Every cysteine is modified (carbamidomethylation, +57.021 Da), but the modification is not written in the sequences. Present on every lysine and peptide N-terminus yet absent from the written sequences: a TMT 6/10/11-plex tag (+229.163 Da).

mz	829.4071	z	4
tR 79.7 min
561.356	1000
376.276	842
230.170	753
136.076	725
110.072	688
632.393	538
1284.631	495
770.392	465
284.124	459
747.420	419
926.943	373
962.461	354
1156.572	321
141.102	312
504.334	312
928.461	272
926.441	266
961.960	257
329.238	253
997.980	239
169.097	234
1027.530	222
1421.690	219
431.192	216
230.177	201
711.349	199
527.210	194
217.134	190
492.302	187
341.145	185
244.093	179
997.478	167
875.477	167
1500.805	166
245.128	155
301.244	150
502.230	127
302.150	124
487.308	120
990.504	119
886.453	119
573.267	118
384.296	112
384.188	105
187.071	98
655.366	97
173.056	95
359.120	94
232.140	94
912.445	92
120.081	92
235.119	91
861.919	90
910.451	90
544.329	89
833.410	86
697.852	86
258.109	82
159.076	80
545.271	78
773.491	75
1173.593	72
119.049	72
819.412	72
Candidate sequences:
  VYYDGTVEQHPFGEAAYPADGADAGQK | firm, 99%
Observed mass: 3313.599 Da
Order not shown by the fragments: G5-T6, P11-F12, Y17-A19, G21-A22
Peaks accounted for:
- imm H, 110.072
- imm F, 120.081
- imm Y, 136.076
- internal PA-CO, 141.102
- internal GT, 159.076
- internal PA, 169.097
- internal DG, 173.056
- internal GE, 187.071
- internal PF-CO, 217.134
- intact tag, 230.170
- internal HP, 235.119
- internal ADG, 244.093
- internal PF, 245.128
- internal EQ, 258.109
- internal PAD, 284.124
- a1, 301.244
- internal PFG, 302.150
- b1, 329.238
- internal PADG, 341.145
- internal DGAD, 359.120
- y1, 376.276
- internal PFGE, 431.192
- y2-NH3, 487.308
- b2, 492.302
- internal PFGEA, 502.230
- y2, 504.334
- internal PADGAD, 527.210
- y3-NH3, 544.329
- y3, 561.356
- internal PFGEAA, 573.267
- y4, 632.393
- b3, 655.366
- b10++, 711.349
- y5, 747.420
- b4, 770.392
- b12++, 833.410
- b13++, 861.919
- y7, 875.477
- b6-H2O, 910.451
- b14++, 926.441
- b14++ iso1, 926.943
- b6, 928.461
- b15++, 961.960
- b15++ iso1, 962.461
- y8, 990.504
- b16++, 997.478
- b16++ iso1, 997.980
- b7, 1027.530
- b8, 1156.572
- b9, 1284.631
- b10, 1421.690

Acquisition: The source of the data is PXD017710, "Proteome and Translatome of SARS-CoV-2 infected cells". This sample is of Homo sapiens origin. Experimental condition: run type: fraction series; material: cells; fraction: 3. Digestion was done with trypsin. MS2 spectra: HCD, acquired on Q Exactive HF.